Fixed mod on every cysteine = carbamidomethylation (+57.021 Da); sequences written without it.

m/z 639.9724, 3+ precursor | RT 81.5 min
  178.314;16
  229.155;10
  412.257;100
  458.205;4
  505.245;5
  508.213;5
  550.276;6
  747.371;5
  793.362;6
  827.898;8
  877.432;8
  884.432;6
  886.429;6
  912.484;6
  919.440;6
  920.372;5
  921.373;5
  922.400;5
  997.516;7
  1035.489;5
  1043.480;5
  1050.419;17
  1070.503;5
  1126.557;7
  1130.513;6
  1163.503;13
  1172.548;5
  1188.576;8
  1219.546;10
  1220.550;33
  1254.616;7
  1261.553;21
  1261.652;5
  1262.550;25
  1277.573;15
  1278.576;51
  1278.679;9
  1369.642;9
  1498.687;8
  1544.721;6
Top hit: MNIELEHIEQDERVY
Estimated confidence: almost certain
Alternative assignments: none in contention
Modifications: none | Molecular formula: C82H128N22O29S | Theoretical neutral mass: 1916.8938 Da | Precursor mass error: +0.8 ppm | Explained intensity: 23% | Bonds covered: 10 of 14 | Protein match: Neural cell adhesion molecule L1-like protein (CHL1, O00533) | Taxon: Homo sapiens | Neutral mass: 1916.895 Da | Stretches of unproven order: M1-E4, L5-E6
Peak annotations:
- c_4, 505.245
- z_4, 550.276
- c_6, 747.371
- z_6, 793.362
- c_13^2+, 827.898
- c_14^2+, 877.432
- c_7, 884.432
- z_7, 922.400
- c_8, 997.516
- z_8, 1035.489
- c_9, 1126.557
- z_9, 1172.548
- y_9, 1188.576
- c_10, 1254.616
- c_11, 1369.642
- c_12, 1498.687
- z_12+H, 1544.721

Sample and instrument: The specimen is from Homo sapiens. Conditions of this sample: method: Orbitrap Fusion Lumos, chymotrypsin digest, EThcD. The sample was digested using chymotrypsin. Fragmentation was carried out by EThcD.